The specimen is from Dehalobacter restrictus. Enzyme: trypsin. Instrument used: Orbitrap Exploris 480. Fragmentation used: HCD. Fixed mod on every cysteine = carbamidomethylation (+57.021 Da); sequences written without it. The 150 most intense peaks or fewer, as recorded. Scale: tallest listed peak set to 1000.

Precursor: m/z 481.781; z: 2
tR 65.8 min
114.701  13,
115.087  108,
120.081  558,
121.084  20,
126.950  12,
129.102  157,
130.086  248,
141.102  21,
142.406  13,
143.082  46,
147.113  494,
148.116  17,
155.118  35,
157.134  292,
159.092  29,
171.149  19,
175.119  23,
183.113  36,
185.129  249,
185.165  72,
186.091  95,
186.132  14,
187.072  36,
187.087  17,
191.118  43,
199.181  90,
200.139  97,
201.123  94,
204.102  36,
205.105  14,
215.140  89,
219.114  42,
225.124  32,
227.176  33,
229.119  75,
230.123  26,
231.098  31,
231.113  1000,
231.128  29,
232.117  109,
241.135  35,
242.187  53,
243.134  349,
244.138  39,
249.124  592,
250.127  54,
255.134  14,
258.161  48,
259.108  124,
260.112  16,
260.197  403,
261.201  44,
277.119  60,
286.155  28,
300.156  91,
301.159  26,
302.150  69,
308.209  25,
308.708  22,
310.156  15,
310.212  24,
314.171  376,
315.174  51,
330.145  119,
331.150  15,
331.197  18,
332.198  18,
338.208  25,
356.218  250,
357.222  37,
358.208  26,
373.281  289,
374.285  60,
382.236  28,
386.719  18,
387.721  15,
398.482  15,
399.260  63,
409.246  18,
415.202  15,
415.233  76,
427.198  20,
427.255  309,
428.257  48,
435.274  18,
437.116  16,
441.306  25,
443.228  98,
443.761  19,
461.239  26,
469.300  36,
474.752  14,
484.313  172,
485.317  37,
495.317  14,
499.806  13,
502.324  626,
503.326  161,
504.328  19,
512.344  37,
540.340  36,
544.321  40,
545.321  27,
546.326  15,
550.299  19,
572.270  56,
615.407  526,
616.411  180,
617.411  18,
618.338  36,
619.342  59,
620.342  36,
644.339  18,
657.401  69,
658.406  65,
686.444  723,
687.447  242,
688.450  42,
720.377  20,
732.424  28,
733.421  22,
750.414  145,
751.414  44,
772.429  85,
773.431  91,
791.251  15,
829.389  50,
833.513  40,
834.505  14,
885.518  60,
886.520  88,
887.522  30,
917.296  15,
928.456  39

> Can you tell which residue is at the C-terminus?
K (lysine).

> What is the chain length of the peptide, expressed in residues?
8 amino acid residues.

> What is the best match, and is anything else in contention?
EFALELIK
Match confidence: 99%

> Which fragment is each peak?
686.444: y6 | 502.324: y4 | 249.124: a2 | 120.081: F immonium | 615.407: y5 | 147.113: y1 | 260.197: y2 | 314.171: internal ALE | 243.134: internal LE | 427.255: internal ALEL | 157.134: internal AL-CO | 373.281: y3 | 356.218: internal LEL | 185.129: internal AL | 130.086: y1-NH3 | 687.447: y6 13C | 616.411: y5 13C | 484.313: y4-H2O | 503.326: y4 13C | 129.102: y1-H2O | 259.108: b2-H2O | 330.145: b3-H2O | 443.228: b4-H2O | 199.181: internal LI-CO | 215.140: internal LE-CO | 277.119: b2 | 374.285: y3 13C | 572.270: b5-H2O | 250.127: a2 13C | 242.187: y2-H2O | 315.174: internal ALE 13C | 428.257: internal ALEL 13C | 261.201: y2 13C | 191.118: internal FA-CO | 688.450: y6 13C2 | 219.114: internal FA | 833.513: y7 | 244.138: internal LE 13C | 357.222: internal LEL 13C | 485.317: y4-H2O 13C | 469.300: internal LELI | 227.176: internal LI | 225.124: internal LE-H2O | 461.239: b4 | 308.209: y5(2+) | 338.208: internal LEL-H2O | 121.084: F immonium 13C | 504.328: y4 13C2 | 332.198: internal FAL | 617.411: y5 13C2 | 148.116: y1 13C | 260.112: b2-H2O 13C | 331.150: b3-H2O 13C | 186.132: internal AL 13C
Looks chimeric with: AALDALLDLGRPSK/3 at m/z 480.61, with 143.082: b2 | 331.197: y3 | 544.321: y5 | 657.401: y6 | 772.429: y7 | 885.518: y8